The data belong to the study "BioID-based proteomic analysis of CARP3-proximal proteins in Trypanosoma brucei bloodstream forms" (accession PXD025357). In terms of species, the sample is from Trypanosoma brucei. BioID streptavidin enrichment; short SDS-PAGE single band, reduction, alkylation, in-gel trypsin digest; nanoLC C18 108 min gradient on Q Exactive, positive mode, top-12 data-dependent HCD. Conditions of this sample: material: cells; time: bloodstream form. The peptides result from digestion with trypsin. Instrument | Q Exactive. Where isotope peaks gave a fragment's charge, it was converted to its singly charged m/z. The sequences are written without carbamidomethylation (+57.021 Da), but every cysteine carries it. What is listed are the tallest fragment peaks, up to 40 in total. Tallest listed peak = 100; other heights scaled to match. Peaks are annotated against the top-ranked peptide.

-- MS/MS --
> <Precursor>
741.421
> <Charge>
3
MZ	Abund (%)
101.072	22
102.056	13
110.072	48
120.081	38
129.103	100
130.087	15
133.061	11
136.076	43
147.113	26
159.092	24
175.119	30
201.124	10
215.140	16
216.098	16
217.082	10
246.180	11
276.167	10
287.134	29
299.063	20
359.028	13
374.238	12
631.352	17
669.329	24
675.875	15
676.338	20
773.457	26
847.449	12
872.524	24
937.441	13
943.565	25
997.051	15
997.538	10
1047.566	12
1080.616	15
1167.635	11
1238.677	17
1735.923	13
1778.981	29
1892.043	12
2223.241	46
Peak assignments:
* 147.113 = y1
* 246.180 = y2
* 374.238 = y3
* 773.457 = y7
* 872.524 = y8
* 943.565 = y9
* 1080.616 = y10
* 1167.635 = y11
* 1238.677 = y12
* 1778.981 = y17
* 1892.043 = y18
* 997.051 = y19^2
* 1047.566 = y20^2
* 675.875 = b13^2
* 1735.923 = b17
* 129.103 = y1-H2O
* 130.087 = y1-NH3
* 631.352 = b12-H2O^2
* 287.134 = internal SAQ
* 101.072 = immonium Q
* 102.056 = immonium E
* 110.072 = immonium H
Proposed peptide: KTTILENAIASHAVSAQLQVK (confidence 99%)
Molecular formula: C97H168N28O31
Calculated monoisotopic mass: 2221.2430 Da
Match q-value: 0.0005
Protein match: Uncharacterized protein (Tb08.26N11.500, Q581X9)
Protein's organism: Trypanosoma brucei